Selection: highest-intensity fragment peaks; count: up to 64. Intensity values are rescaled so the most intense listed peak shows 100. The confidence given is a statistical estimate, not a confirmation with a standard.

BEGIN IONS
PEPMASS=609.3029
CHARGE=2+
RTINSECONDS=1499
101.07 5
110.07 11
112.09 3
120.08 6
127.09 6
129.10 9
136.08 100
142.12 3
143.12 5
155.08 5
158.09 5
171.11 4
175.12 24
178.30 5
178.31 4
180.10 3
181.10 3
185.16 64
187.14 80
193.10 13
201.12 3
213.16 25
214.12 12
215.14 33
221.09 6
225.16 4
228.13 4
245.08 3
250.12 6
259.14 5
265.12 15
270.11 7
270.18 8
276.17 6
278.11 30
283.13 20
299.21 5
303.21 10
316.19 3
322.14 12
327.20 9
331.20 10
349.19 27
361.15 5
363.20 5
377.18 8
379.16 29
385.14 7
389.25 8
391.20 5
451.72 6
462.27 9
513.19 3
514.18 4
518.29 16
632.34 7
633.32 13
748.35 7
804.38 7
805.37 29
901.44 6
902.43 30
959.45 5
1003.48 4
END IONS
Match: TLTPGDN[Deamidated]EITR
Confidence in the match: 98%
Mods: deamidation on N7; Chemical formula: C50H84N14O21; Precursor mass error: -1.9 ppm; Cleavages seen: 9 of 10; Measured neutral mass: 1216.591 Da; Residues the ladder does not order: T1-L2
Labelled peaks:
m/z 187.14: a2
m/z 215.14: b2
m/z 902.43: y8
m/z 805.37: y7
m/z 175.12: y1
m/z 518.29: y4
m/z 633.32: y5
m/z 389.25: y3
m/z 270.11: internal PGD
m/z 385.14: internal PGDN[Deamidated]
m/z 748.35: y6
m/z 451.72: y8^2
m/z 276.17: y2
m/z 259.14: y2-NH3
m/z 158.09: y1-NH3
m/z 1003.48: y9
m/z 514.18: internal PGDN[Deamidated]E
m/z 112.09: immonium R-NH3
m/z 316.19: b3

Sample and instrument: In terms of species, the sample is from Scylla paramamosain. Proteolysis was carried out with trypsin. Instrument used: Orbitrap Fusion Lumos. Fragmentation used: HCD.